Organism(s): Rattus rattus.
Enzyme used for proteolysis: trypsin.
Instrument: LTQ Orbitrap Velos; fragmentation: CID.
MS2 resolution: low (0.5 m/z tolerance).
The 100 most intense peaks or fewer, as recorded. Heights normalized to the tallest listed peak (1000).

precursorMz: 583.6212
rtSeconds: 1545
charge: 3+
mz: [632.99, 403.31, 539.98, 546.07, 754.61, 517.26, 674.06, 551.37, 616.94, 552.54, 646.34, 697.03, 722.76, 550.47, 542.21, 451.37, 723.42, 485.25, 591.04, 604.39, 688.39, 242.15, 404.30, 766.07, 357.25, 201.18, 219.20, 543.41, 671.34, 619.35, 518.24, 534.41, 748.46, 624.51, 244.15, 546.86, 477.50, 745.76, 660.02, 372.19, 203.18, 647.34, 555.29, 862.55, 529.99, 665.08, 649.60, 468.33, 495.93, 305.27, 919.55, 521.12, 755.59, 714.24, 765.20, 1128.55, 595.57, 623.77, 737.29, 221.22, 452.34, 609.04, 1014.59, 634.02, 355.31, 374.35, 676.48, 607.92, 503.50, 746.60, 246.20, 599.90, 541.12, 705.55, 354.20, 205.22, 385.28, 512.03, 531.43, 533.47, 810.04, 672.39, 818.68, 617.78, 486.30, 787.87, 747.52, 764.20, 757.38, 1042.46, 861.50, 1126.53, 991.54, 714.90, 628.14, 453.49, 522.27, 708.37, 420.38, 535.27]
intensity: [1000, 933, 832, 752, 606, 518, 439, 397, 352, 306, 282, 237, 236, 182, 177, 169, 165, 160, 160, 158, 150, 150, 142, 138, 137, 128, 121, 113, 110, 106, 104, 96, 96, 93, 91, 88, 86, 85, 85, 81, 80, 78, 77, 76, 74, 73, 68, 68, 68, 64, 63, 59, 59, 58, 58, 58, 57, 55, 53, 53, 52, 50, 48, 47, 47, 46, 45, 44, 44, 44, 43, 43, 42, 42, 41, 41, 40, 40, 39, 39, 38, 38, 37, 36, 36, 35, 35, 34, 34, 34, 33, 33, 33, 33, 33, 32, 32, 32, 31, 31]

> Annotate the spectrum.
b2 = 242.15, b3 = 357.25, y3-H2O = 385.28, y3 = 403.31, y3 13C = 404.30, b4 = 485.25, b4 13C = 486.30, y4 = 517.26, y4 13C = 518.24, y6++ = 539.98, b5 = 542.21, y11+++ = 546.07, y7++ = 604.39, b8++ = 616.94, y8++ = 632.99, y5 = 646.34, y5 13C = 647.34, b6 = 671.34, b6 13C = 672.39, b9++ = 674.06, y9++ = 697.03, b10++ = 722.76, y10++ = 754.61, b11++ = 787.87

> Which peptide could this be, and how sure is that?
[Acetyl]-AQDQGEK[iTRAQ8plex]ENPMR
Estimated probability: 0.99

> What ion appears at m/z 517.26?
The m/z 517.26 peak is y4, meaning the last 4 residues (NPMR), charge 1+.

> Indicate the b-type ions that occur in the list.
b2, b3, b4, b5, b6, b8, b9, b10 and b11.

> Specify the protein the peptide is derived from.
Large ribosomal subunit protein uL5 (Rpl11, P62914, Rattus norvegicus), residues 2 to 13.

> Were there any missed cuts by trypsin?
1, namely after K7.